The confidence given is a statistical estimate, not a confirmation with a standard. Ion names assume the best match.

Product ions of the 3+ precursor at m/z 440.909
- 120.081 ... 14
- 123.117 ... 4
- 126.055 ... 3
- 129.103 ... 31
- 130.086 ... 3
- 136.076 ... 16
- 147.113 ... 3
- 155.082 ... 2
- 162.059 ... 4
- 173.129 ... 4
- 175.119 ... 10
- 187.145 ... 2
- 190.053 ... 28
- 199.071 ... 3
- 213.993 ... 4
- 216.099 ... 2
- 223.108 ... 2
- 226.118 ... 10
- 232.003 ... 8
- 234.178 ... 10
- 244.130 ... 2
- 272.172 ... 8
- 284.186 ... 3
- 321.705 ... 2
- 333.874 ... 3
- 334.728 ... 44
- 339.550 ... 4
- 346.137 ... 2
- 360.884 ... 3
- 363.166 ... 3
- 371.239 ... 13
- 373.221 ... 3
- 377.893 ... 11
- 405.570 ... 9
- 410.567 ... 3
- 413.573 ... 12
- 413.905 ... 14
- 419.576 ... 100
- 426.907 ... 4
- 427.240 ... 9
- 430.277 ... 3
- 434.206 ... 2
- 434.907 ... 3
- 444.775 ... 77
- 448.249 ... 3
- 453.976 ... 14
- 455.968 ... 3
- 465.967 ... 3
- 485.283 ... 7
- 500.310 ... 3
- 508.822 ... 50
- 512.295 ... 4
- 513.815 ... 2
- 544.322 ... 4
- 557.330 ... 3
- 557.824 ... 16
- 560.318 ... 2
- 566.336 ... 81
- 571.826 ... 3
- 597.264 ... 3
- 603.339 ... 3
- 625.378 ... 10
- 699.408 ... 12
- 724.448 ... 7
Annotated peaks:
p-CH4SO+++: 419.576
y9++: 566.336
y7++: 444.775
y8++: 508.822
b1: 190.053
y9-NH3++: 557.824
imm. F: 120.081
y6++: 371.239
y9+++: 377.893
y1: 175.119
y5-NH3: 625.378
y2: 272.172
y6-NH3: 724.448
y8+++: 339.550
y4-NH3: 512.295
a1: 162.059
p-H2O+++: 434.907
y8-NH3++: 500.310
y9-H2O++: 557.330
y3: 373.221
y5++: 321.705
internal-DK: 244.130
Proposed peptide: [Acetyl]-M[Oxidation]DKFVIRTPR
Confidence: high
PTMs: acetylation on the N-terminus and oxidation on M1
Explained intensity: 62%
Neutral mass: 1319.705 Da
Order not shown by the fragments: I6-R7

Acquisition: The material is from Homo sapiens. enzyme=trypsin. Tandem mass spectra were obtained by HCD.